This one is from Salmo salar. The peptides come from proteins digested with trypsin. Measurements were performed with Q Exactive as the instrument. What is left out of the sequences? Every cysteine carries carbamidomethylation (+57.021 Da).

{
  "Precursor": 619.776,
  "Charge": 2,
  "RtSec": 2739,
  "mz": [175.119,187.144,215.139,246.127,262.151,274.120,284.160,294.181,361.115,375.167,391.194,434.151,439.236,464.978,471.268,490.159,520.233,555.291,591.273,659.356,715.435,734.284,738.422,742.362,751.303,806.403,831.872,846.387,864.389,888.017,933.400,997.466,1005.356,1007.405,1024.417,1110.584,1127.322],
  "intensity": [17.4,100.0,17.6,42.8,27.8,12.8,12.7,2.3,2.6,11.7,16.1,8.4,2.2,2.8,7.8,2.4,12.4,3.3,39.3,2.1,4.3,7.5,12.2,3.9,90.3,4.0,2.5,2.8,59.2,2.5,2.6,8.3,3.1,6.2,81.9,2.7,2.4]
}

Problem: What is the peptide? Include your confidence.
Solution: TLCLCAEESR [0.99]

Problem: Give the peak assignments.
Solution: 187.14 -> a2 | 751.30 -> y6 | 1024.42 -> y8 | 864.39 -> y7 | 246.13 -> internal-LC-CO | 591.27 -> y5 | 262.15 -> y2 | 215.14 -> b2 | 175.12 -> y1 | 391.19 -> y3 | 274.12 -> internal-LC | 520.23 -> y4 | 375.17 -> b3 | 434.15 -> internal-CLC | 361.12 -> internal-CAE | 490.16 -> internal-CAEE